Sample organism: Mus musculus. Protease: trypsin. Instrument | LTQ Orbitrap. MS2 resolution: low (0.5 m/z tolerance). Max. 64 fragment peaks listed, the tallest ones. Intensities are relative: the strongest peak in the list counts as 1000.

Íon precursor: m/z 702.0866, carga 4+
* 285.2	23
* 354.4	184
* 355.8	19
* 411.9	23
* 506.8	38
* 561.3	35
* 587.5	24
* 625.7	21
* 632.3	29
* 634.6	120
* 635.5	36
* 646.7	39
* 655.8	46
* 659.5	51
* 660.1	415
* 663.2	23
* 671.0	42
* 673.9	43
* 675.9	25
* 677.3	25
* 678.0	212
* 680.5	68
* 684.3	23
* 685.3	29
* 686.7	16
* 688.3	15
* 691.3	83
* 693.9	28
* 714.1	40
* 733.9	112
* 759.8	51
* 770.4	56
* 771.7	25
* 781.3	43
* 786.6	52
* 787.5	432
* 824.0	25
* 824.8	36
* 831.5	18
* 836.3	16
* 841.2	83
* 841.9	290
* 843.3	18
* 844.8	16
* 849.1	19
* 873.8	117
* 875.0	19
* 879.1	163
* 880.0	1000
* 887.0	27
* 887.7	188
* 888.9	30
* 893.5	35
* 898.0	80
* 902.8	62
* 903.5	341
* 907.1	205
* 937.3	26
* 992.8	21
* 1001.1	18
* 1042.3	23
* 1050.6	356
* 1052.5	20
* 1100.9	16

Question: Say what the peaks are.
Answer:
354.4: y6++
634.6: y11++
691.3: y12++
824.0: y14++
880.0: y15++
841.2: y21+++
879.1: y22+++
285.2: b3
677.3: b6-H2O

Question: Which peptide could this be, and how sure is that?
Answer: VANYC[Carbamidomethyl]STHLLEHITTNEDFRAADK (0.99)

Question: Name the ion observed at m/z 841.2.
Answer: What appears at m/z 841.2 is y21+++, namely the last 21 residues (YCSTHLLEHITTNEDFRAADK), charge 3+.

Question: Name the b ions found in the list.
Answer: b3.

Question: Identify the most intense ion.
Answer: m/z 880.0, ion y15++, the last 15 residues (LEHITTNEDFRAADK), charge 2+.

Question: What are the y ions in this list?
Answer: y6, y11, y12, y14, y15, y21 and y22.